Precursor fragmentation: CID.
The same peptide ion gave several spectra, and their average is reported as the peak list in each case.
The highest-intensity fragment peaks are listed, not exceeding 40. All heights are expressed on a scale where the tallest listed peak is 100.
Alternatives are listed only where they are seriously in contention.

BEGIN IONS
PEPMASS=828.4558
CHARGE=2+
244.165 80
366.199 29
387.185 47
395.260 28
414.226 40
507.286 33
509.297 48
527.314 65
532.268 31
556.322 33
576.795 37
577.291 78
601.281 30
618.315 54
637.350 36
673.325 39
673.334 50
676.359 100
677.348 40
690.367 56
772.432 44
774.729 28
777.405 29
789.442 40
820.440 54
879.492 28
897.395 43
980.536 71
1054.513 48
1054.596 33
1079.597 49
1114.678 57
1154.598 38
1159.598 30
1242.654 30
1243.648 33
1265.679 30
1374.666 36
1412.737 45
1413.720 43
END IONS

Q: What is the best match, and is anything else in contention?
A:
1. KGDLYVTFEVLFPK, 99%

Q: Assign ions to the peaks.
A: 244.165 y2 | 879.492 y7 | 980.536 y8 | 1079.597 y9 | 1242.654 y10 | 414.226 b4 | 577.291 b5 | 676.359 b6 | 777.405 b7 | 576.795 b10++ | 1265.679 b11 | 1412.737 b12 | 1243.648 y10 isotope | 1413.720 b12 isotope

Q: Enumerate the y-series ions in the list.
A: y2, y7, y8, y9 and y10.